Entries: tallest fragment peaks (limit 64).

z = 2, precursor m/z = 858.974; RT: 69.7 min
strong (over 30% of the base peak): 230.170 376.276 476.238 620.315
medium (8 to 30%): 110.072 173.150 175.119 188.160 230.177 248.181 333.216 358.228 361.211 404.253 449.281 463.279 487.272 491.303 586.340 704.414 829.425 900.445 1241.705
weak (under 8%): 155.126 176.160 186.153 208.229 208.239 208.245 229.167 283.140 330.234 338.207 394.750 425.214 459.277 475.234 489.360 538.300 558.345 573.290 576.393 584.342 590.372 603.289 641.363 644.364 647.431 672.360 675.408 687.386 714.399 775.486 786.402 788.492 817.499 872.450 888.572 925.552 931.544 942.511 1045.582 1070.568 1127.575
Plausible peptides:
1. (tmt)-MDPVNNINVDK(tmt) | 0.99
Chemical formula: C68[13C]8H127N17[15N]2O23S | Explained intensity: 50% | Backbone bonds with an ion: 10 of 10 | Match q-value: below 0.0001 | Protein: Lipopolysaccharide-responsive and beige-like anchor protein (LRBA, P50851) | Taxon: Homo sapiens | Precursor neutral mass: 1715.933 Da | Residues whose order the peaks leave open: none
Fragment ions: {"cleaved tag": 230.170, "b2+": 476.238, "y1+": 376.276, "b1+": 361.211, "y2+": 491.303, "y4+": 704.414, "a1+": 333.216, "b6+": 900.445, "y9+": 1241.705, "b5+": 786.402, "y3+": 590.372, "b4+": 672.360, "a4+": 644.364, "y7+": 1045.582, "b3+": 573.290, "PVNN internal": 425.214, "y4-NH3+": 687.386, "y6+": 931.544, "a6+": 872.450, "y5+": 817.499, "PVNNI internal": 538.300, "b8+": 1127.575}

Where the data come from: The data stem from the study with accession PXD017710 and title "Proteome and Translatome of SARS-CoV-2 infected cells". Organism: Homo sapiens. Recorded for this sample: run type: fraction series; material: cells; fraction: 4. The digestion used trypsin. The mass spectrometer used was Q Exactive HF, with HCD as the fragmentation method.